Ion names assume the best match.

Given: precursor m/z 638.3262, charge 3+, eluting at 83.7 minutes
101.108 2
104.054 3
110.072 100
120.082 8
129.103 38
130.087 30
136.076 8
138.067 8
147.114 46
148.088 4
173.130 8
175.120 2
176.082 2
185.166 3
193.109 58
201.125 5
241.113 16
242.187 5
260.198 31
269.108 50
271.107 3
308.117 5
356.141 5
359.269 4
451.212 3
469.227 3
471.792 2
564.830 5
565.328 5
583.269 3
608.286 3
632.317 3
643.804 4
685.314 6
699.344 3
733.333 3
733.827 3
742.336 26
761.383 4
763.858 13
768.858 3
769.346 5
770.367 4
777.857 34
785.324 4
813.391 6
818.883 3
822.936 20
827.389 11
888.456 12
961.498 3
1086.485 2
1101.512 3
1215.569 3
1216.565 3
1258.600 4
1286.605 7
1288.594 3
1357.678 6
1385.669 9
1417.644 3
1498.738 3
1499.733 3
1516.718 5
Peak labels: {"110.072": "H immonium", "269.108": "b2", "147.114": "y1", "129.103": "y1-H2O", "777.857": "b14²⁺", "260.198": "y2", "130.087": "y1-NH3", "742.336": "b13²⁺", "822.936": "y15²⁺", "241.113": "a2", "888.456": "y16²⁺", "827.389": "b15²⁺", "173.130": "SL-CO internal", "685.314": "b12²⁺", "242.187": "y2-H2O", "769.346": "b14-NH3²⁺", "356.141": "b3", "565.328": "y10²⁺+i", "564.830": "y10²⁺", "201.125": "SL internal", "359.269": "y3", "785.324": "b7", "632.317": "precursor-H2O³⁺", "768.858": "b14-H2O²⁺", "818.883": "b15-NH3²⁺", "451.212": "b4-H2O", "733.827": "b13-NH3²⁺", "733.333": "b13-H2O²⁺", "104.054": "M immonium", "583.269": "b5", "469.227": "b4", "101.108": "K immonium", "471.792": "y8²⁺"}
Putative peptide: HMSLNSDADRIENAVLK (near certain)
Chemical formula: C79H133N25O28S
Calculated mass: 1911.9473 Da
Error: +5.0 ppm
Protein: Isocitrate dehydrogenase [NAD] subunit 2, mitochondrial (IDH2, A0A1D8PGS5)
Residues: 323-339
Species: Candida albicans
Neutral mass: 1911.957 Da
Stretches of unproven order: S6-D7, A8-D9, R10-E12

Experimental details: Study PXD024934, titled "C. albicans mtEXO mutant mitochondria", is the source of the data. Sample: Candida albicans. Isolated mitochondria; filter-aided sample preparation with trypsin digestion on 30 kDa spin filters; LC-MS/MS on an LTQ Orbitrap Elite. Conditions of this sample: material: isolated mitochondria; extract: FASP trypsin digest. The proteins had been digested by trypsin. Instrument: LTQ Orbitrap Elite (fragmentation by HCD).